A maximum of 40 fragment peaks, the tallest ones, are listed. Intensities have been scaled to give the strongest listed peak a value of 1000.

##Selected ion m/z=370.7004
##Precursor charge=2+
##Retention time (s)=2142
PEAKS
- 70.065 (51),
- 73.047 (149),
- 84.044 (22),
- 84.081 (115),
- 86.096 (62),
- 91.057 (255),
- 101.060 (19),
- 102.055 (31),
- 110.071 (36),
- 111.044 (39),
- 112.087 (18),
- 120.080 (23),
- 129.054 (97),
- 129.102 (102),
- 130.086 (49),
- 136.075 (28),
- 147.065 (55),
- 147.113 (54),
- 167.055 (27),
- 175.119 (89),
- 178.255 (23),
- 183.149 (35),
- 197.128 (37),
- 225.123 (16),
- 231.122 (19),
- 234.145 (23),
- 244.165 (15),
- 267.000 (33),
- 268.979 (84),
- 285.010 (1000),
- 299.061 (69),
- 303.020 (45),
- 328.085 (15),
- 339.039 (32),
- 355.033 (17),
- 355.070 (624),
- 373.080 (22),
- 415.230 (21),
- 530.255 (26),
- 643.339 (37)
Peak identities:
- y1, 147.113
- y2, 244.165
- y4, 415.230
- y5, 530.255
- y6, 643.339
- y1-H2O, 129.102
- y1-NH3, 130.086
- a2, 183.149
- imm P, 70.065
- imm K-NH3, 84.081
- imm L/I, 86.096
Putative peptide: PIDNGPK [very likely, 85%]; or something unlisted [long shot, 15%]
Chemical formula: C32H53N9O11; Matched intensity: 16%; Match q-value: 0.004; Neutral mass: 739.386 Da; Residues the ladder does not order: N4-G5

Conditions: Sample details: organism: Saccharomyces cerevisiae. The protease used was trypsin. The peptide ions were fragmented by HCD.